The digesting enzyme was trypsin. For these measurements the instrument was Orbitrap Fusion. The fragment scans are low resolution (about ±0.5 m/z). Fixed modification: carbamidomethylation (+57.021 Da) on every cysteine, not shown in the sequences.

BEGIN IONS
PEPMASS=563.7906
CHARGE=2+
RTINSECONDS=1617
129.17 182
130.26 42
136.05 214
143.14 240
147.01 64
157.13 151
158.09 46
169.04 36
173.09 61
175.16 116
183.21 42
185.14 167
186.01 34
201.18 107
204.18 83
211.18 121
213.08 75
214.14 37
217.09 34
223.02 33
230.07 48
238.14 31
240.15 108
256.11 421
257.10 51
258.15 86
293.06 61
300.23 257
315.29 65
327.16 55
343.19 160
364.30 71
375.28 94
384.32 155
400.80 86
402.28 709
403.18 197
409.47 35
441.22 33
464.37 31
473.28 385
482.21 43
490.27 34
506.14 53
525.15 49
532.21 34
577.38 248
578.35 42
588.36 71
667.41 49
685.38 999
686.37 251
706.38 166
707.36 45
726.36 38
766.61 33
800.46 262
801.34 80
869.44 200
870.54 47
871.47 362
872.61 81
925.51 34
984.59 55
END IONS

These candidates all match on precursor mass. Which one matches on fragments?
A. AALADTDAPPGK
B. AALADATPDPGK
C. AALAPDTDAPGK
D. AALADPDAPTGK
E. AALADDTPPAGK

Final answer: D, AALADPDAPTGK. In terms of matched b and y ions, the counts are 12 for A, 11 for B, 10 for C, 14 for D and 11 for E.

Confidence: 99%
Annotated peaks: {"147.01": "y1", "204.18": "y2", "402.28": "y4", "473.28": "y5", "588.36": "y6", "685.38": "y7", "343.19": "y7++", "800.46": "y8", "400.80": "y8++", "871.47": "y9", "984.59": "y10", "143.14": "b2", "256.11": "b3", "327.16": "b4", "129.17": "y1-H2O", "384.32": "y4-H2O", "667.41": "y7-H2O", "238.14": "b3-H2O", "403.18": "y4 isotope", "686.37": "y7 isotope", "801.34": "y8 isotope", "872.61": "y9 isotope"}